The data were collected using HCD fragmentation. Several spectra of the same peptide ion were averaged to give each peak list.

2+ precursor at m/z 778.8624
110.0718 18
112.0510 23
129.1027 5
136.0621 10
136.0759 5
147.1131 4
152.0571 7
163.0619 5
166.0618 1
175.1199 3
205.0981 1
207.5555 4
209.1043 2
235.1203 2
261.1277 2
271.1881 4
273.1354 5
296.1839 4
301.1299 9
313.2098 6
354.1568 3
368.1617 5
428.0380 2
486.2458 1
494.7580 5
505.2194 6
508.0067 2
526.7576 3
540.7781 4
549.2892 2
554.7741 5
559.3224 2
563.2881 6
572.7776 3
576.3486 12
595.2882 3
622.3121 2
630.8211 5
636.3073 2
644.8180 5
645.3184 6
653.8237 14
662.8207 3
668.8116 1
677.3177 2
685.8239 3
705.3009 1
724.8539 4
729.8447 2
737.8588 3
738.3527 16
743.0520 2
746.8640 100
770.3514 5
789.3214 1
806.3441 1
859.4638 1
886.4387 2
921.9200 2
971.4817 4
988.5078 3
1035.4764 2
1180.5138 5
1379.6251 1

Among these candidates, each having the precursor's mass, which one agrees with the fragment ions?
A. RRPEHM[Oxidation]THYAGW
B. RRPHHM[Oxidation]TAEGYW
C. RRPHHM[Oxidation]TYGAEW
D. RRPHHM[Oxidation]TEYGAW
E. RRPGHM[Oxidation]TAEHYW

The answer is RRPGHM[Oxidation]TAEHYW, option E. The b and y ions that match come to 2 for A, 4 for B, 2 for C, 2 for D and 8 for E.

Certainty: 99%
Explained peaks:
110.0718  H immonium
136.0759  Y immonium
205.0981  y1+
296.1839  b2-NH3+
313.2098  b2+
368.1617  y2+
505.2194  y3+
526.7576  b9++
595.2882  b10++
705.3009  y5+
746.8640  p-CH4SO++
770.3514  p-NH3++
806.3441  y6+
859.4638  b8-CH4SO+
988.5078  b9-CH4SO+
1035.4764  b9-NH3+
1180.5138  y10-CH4SO+